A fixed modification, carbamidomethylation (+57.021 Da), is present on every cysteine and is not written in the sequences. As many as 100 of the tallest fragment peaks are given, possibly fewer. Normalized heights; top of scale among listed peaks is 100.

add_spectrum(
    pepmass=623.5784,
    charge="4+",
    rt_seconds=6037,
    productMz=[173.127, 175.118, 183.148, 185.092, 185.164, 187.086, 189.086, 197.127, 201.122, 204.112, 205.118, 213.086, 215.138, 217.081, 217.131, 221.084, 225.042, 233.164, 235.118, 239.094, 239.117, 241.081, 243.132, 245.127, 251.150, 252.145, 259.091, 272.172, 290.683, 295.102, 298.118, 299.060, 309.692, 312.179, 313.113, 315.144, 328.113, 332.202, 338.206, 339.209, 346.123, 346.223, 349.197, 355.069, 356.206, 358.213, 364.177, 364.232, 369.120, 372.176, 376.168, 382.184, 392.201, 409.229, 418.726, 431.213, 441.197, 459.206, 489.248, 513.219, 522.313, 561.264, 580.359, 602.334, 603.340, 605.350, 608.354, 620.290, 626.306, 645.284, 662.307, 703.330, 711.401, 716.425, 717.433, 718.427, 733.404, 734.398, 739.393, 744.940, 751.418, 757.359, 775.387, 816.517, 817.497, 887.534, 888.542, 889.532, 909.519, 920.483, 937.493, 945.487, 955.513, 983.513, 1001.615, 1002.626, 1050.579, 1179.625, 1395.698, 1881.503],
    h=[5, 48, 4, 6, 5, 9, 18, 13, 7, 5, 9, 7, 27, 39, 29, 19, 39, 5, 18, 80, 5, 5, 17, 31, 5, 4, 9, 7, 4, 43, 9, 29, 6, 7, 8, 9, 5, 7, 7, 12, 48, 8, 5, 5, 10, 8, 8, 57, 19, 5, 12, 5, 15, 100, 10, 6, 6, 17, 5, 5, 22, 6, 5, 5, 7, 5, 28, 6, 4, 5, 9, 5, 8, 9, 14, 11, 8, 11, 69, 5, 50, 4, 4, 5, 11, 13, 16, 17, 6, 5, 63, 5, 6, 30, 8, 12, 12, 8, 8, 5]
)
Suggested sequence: LLHPFMPFISEEIWQTLPHR (confidence 0.99)
Modifications: none
Formula: C119H175N29O28S
Theoretical neutral mass: 2490.2882 Da
Precursor mass error: -1.5 ppm
Bond coverage: 14 of 19
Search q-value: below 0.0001
Source protein: Valine--tRNA ligase (valS, A0A0K2GDE5)
Position in protein: 712-731
Residues whose order the peaks leave open: L1-H3, P4-F5, S10-E11, Q15-T16
Fragment assignments:
- 175.118: y1
- 205.118: y3^2+
- 312.179: y2
- 328.113: SEE-H2O internal
- 346.123: SEE internal
- 346.223: b3-H2O
- 358.213: PFI internal
- 364.232: b3
- 372.176: EEI internal
- 376.168: PFM internal
- 382.184: HPF internal
- 392.201: y3-NH3
- 409.229: y3
- 418.726: b7^2+
- 459.206: ISEE internal
- 489.248: MPFI internal
- 522.313: y4
- 580.359: a5
- 605.350: y5-H2O
- 608.354: b5
- 620.290: PFMPF internal
- 703.330: PFISEE internal
- 711.401: a6
- 733.404: y6-H2O
- 734.398: y6-NH3
- 739.393: b6
- 751.418: y6
- 937.493: y7
- 955.513: a8
- 983.513: b8
- 1050.579: y8
- 1179.625: y9
- 1395.698: y11

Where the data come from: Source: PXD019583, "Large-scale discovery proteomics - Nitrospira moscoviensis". Organism(s): Nitrospira moscoviensis. Experimental condition: run type: fraction series; strain: M-1; genome: NZ_CP011801.1; material: cells; medium: NOB mineral salts medium with nitrite; setting: membrane bioreactor, steady state; extract: soluble protein fraction, high pH reversed-phase fractionated; fraction: high pH fraction 8. For digestion, trypsin was used. The instrument used was Q Exactive.